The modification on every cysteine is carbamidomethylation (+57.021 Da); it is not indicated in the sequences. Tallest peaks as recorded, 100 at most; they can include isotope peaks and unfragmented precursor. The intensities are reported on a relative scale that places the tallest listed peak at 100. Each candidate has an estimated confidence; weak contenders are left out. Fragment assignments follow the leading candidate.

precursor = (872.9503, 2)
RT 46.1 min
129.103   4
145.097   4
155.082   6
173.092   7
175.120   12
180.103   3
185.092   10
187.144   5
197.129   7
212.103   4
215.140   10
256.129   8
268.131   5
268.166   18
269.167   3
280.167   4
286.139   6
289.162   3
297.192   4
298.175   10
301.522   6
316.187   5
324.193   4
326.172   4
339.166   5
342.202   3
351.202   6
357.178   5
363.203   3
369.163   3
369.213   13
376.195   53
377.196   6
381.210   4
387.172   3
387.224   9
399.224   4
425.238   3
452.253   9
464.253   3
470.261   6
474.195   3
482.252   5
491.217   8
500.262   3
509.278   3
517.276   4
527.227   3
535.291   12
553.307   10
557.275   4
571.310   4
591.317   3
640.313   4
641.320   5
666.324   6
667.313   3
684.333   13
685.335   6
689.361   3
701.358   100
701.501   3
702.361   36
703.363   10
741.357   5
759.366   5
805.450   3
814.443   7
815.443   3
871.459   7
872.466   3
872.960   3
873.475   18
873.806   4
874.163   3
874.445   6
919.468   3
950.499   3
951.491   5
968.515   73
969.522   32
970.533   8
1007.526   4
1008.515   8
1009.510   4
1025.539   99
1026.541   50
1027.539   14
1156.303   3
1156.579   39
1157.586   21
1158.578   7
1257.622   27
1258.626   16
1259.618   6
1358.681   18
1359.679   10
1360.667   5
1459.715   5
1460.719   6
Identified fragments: a2 at 145.097, b2-H2O at 155.082, b2 at 173.092, y1 at 175.120, internal TL-CO at 187.144, internal TL-H2O at 197.129, internal GPG at 212.103, internal TL at 215.140, b3-H2O at 268.166, b3-H2O+i at 269.167, y2 at 289.162, internal TLT-H2O at 298.175, internal TLT at 316.187, internal PLD at 326.172, b4-H2O at 369.213, y3 at 376.195, y3+i at 377.196, internal TMGP at 387.172, b4 at 387.224, b5-H2O at 470.261, y4-NH3 at 474.195, y4 at 491.217, b6-H2O at 571.310, y6-NH3 at 684.333, y6-NH3+i at 685.335, y6 at 701.358, y6+i at 702.361, y6+2i at 703.363, b8-H2O at 759.366, y7 at 814.443, y7+i at 815.443, y9-H2O at 950.499, y9-NH3 at 951.491, y9 at 968.515, y9+i at 969.522, y9+2i at 970.533, y10-H2O at 1007.526, y10-NH3 at 1008.515, y10-NH3+i at 1009.510, y10 at 1025.539, y10+i at 1026.541, y10+2i at 1027.539, y11 at 1156.579, y11+i at 1157.586, y12 at 1257.622, y12+i at 1258.626, y13 at 1358.681, y13+i at 1359.679, y14 at 1459.715, y14+i at 1460.719
Top hit: ATLTTTMGPGIPLDSNR
Probability correct: 99%
Alternatives: none found
PTMs: none | Formula: C73H125N21O26S | Calculated mass: 1743.8825 Da | Bonds covered: 13 of 16 | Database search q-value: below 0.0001 | Source protein: Large ribosomal subunit protein uL1 (rplA, A0ABY6I9X2) | Protein positions: 213-229 | Precursor neutral mass: 1743.886 Da | Stretches of unproven order: A1-T2, P9-G10, P12-L13

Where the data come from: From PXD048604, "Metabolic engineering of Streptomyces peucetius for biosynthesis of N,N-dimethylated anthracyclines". Taxonomy: Streptomyces peucetius subsp. caesius. The digest was prepared with trypsin. Fragmentation: HCD; instrument: Q Exactive HF.